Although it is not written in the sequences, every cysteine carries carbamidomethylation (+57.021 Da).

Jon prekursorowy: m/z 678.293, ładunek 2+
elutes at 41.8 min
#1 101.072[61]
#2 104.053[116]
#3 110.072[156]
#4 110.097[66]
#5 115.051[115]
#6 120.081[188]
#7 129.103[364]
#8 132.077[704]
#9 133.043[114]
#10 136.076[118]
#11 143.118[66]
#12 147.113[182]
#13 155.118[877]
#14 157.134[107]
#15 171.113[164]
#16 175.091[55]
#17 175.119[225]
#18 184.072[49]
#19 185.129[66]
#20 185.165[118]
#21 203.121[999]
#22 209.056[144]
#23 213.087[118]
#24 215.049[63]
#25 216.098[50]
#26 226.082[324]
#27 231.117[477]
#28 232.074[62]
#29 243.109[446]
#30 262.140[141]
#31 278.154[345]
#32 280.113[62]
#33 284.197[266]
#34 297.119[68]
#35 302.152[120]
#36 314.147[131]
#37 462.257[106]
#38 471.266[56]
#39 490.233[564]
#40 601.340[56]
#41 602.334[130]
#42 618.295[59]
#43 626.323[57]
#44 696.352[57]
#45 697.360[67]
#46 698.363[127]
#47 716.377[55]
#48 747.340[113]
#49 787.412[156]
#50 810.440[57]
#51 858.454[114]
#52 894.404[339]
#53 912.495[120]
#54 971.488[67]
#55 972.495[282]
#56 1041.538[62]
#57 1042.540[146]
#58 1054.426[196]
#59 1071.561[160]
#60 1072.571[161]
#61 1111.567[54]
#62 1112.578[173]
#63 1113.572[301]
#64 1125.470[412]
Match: VMACFEQPDMK, high
Modified residues: only the fixed ones | Calculated mass: 1354.5720 Da | Backbone bonds with an ion: 8 of 10 | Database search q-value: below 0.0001 | Order not shown by the fragments: V1-M2, P8-D9
Identified fragments:
101.072 Imm-Q
104.053 Imm-M
120.081 Imm-F
129.103 y1-H2O
133.043 Imm-C(cam)
147.113 y1
203.121 a2
231.117 b2
278.154 y2
302.152 b3
490.233 y4
618.295 y5
747.340 y6
894.404 y7
1054.426 y8
1125.470 y9

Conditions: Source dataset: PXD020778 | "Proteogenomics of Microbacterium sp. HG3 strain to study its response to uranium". This sample is of Microbacterium sp. origin. Recorded for this sample: strain: HG3. Peptides were produced with trypsin as the protease. The instrument was Q Exactive HF.